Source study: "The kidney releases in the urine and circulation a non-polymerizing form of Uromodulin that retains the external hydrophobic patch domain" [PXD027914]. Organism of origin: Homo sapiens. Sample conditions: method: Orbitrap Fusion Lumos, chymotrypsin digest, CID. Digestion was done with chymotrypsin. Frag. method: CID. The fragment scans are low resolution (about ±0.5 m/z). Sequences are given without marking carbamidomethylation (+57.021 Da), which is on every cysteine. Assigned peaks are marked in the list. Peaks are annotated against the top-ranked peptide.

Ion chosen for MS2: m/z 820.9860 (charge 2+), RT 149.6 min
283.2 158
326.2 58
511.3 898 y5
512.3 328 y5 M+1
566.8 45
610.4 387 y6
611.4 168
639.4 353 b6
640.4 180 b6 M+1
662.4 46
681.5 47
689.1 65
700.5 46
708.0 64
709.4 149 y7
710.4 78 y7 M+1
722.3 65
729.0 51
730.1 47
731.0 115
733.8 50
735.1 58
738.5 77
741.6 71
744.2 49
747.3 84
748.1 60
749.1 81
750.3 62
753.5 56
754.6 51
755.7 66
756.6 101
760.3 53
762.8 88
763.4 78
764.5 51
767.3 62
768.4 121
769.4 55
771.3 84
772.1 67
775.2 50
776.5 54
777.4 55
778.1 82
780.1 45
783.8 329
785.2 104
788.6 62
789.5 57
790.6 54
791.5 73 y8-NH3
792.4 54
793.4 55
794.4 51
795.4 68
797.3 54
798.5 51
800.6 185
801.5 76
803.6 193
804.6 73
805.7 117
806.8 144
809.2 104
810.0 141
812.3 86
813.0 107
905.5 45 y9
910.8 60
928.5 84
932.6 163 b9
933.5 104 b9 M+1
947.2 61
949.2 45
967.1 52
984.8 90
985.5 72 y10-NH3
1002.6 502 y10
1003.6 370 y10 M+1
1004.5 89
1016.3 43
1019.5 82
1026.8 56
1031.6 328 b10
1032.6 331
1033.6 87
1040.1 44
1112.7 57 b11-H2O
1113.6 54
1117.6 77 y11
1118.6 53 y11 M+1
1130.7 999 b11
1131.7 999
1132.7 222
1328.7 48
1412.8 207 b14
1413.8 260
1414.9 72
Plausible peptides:
1. VTLPLDPPVVVPGQPL: probable, 90%
Share of listed intensity explained: 41%; Bonds covered: 7 of 15; Source protein: von Willebrand factor A domain-containing protein 7 (VWA7, Q9Y334); Species: Homo sapiens